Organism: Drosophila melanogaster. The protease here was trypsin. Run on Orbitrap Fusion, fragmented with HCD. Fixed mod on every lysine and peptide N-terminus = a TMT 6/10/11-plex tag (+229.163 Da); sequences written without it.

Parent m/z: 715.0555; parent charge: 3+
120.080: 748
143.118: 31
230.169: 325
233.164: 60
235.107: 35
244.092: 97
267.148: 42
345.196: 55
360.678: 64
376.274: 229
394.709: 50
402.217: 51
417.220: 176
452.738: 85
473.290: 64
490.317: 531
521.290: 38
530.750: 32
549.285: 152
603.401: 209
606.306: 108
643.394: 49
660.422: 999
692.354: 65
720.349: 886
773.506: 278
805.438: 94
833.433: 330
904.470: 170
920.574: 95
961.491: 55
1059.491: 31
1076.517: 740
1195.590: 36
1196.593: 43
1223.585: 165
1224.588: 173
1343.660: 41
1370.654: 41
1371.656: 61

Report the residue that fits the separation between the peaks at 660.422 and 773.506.
Gap: 113.084 | Match: leucine or isoleucine (L/I) | Residue mass: 113.084

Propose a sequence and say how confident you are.
DGFGNLAGDFFIGLNK
Chance of being right: 99%

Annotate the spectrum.
660.42,y4
720.35,b5
120.08,imm F
1076.52,b9
490.32,y2
833.43,b6
230.17,intact tag
773.51,y5
376.27,y1
603.40,y3
1224.59,b10 M+1
904.47,b7
1223.59,b10
549.29,b3
606.31,b4
244.09,int(AGD)
920.57,y6
805.44,a6
692.35,a5
473.29,y2-NH3
1371.66,b11 M+1
345.20,b1
961.49,b8
402.22,b2
643.39,y4-NH3
1196.59,a10 M+1
1370.65,b11
521.29,a3
1195.59,a10
1059.49,b9-NH3

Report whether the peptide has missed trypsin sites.
No, none.

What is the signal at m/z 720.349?
The annotation at m/z 720.349 is b5, which stands for the first 5 residues (DGFGN), charge 1+.